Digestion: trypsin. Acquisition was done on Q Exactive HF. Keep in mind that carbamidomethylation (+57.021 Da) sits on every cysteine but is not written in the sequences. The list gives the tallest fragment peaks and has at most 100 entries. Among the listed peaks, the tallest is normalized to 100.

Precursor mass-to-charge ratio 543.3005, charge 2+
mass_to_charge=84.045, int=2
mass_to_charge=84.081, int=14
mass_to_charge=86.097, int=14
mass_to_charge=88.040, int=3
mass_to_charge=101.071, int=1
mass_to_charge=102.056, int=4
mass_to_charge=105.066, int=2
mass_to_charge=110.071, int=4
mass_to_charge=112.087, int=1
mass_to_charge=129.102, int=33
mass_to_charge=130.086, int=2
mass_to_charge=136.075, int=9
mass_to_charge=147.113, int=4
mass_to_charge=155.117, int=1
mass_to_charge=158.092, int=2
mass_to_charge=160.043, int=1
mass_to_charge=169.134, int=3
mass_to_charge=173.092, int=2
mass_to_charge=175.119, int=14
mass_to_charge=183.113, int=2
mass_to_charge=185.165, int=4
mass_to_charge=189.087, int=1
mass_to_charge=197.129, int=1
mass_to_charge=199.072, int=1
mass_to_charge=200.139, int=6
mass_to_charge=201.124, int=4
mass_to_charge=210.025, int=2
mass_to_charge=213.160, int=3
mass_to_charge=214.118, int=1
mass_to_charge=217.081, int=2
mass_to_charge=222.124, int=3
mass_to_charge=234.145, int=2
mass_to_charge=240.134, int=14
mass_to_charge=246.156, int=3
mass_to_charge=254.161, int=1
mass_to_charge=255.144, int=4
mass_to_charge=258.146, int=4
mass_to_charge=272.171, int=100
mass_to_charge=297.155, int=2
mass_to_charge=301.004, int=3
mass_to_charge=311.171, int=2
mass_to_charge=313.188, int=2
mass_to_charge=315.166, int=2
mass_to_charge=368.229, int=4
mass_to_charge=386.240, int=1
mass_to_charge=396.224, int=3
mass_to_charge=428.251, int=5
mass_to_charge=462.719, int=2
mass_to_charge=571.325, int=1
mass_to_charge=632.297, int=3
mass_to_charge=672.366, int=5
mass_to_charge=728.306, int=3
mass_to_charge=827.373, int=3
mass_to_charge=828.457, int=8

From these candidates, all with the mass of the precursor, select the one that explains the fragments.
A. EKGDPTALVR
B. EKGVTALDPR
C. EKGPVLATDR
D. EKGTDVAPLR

B
How many b and y ions match? 4 for A, 6 for B, 4 for C and 4 for D.

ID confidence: 99%
Fragment assignments: y2 (272.171), y1 (175.119), b2-18 (240.134), imm K-17 (84.081), imm L/I (86.097), y8 (828.457), y6 (672.366), y2-17 (255.144), internal VT (201.124), a1 (102.056), b2 (258.146), b4-18 (396.224), imm D (88.040), imm E-18 (84.045), internal TA (173.092), internal VT-18 (183.113), b3 (315.166), y1-17 (158.092), b3-18 (297.155), internal KGVT (386.240), y2-18 (254.161), imm R-17 (112.087)